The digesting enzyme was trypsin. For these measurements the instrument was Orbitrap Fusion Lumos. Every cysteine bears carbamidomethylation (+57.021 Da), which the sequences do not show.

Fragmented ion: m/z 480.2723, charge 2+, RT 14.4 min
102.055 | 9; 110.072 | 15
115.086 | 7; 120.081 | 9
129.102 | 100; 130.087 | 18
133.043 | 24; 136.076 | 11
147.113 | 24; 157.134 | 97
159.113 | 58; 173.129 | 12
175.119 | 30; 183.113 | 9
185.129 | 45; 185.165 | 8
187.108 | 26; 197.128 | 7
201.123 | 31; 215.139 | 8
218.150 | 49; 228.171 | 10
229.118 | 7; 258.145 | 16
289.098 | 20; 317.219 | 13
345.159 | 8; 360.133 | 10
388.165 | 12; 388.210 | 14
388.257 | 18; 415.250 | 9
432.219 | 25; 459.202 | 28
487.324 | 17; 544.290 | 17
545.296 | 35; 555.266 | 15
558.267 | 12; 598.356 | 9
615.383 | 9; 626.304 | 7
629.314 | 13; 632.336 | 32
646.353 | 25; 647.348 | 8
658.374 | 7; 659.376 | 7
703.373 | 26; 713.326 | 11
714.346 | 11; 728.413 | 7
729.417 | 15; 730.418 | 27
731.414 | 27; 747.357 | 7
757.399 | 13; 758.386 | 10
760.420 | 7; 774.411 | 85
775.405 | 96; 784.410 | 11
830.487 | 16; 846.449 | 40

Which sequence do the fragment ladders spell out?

Neutral mass 958.530 Da (precursor m/z 480.2723, 2+).

From the C-terminus, the y series, with water plus one proton (19.018) as its origin:
y2 218.150: +199.132 = a gap that could be A + K
y3 317.219: +99.069 = V
y4 388.257: +71.038 = A
y5 487.324: +99.067 = V
y6 615.383: +128.059 = Q
y8 846.449: +231.066 = a gap that could be A + C(+57.02)
What is left from the last y ion to MH+: 113.09 = L/I

b ladder, read from the N-terminal end, beginning with a proton (1.007):
b2 185.129: +184.122 = a gap that could be A + L/I
b3 345.159: +160.030 = C(+57.02)

Joining the ladders at b 185.129 and y 846.449: 71.03 = A

What the steps support is LACQVAV<199.132>; they leave the rest open. L = Leu or Ile.

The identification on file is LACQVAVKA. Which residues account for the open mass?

199.132 Da is KA, whose residues add up to 199.132.
Total: 958.527 Da calculated, 958.530 Da from the precursor.

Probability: 99%
Peak labels: y2 +KA = 218.150, y3 +V = 317.219, y4 +A = 388.257, y5 +V = 487.324, y6 +Q = 615.383, y7++ +C = 388.210, y8 +A = 846.449, b2 +LA = 185.129, b3 +C = 345.159, y2-NH3 = 201.123, y6-NH3 = 598.356, y7-NH3 = 758.386, a2 = 157.134, ACQ internal = 360.133, CQV internal = 388.165, ACQV internal = 459.202, C(cam) immonium = 133.043